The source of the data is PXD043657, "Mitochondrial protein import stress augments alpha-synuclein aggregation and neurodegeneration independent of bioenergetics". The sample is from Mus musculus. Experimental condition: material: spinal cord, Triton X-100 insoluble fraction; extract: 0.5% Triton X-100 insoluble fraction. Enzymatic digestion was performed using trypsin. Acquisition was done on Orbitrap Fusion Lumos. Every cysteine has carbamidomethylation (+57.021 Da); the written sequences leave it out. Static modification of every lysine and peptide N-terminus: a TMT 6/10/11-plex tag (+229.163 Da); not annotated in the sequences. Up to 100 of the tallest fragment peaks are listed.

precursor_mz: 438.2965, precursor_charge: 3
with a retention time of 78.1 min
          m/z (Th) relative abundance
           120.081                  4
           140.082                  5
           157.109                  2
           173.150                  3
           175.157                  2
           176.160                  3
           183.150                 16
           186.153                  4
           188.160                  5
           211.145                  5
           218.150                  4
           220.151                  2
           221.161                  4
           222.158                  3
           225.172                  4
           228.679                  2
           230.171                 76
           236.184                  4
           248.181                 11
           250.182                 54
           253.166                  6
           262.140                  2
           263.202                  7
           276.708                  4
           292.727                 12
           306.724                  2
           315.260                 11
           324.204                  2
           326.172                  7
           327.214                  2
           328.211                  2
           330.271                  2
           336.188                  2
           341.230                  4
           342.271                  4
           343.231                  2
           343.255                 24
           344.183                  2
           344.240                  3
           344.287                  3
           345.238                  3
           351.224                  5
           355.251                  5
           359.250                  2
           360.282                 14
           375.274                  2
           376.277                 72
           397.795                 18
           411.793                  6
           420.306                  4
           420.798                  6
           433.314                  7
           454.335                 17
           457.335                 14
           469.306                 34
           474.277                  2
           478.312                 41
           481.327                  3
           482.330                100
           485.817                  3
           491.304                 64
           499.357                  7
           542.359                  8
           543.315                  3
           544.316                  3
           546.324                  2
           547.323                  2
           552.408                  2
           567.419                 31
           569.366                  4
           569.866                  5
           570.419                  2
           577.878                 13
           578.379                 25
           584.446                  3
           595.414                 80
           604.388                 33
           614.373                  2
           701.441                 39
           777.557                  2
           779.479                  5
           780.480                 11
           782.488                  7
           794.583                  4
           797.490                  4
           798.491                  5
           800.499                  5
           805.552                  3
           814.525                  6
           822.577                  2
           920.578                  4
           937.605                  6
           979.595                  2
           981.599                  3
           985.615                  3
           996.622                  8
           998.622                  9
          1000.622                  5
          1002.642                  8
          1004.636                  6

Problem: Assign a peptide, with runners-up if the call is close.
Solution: LRLPLDK
Estimated confidence: near certain

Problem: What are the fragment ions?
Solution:
183.15,int. LP-CO
211.15,int. LP
230.17,cleaved tag
250.18,b2^2
306.72,b3^2
315.26,a1
326.17,int. PLD
343.26,b1
351.22,y4^2
355.25,b4^2
359.25,y1-NH3
376.28,y1
411.79,b5^2
469.31,b6^2
474.28,y2-NH3
482.33,b2-NH3
485.82,y6^2
491.30,y2
499.36,b2
584.45,a3
595.41,b3-NH3
604.39,y3
701.44,y4
794.58,a5
805.55,b5-NH3
814.53,y5
822.58,b5
920.58,b6-NH3
937.61,b6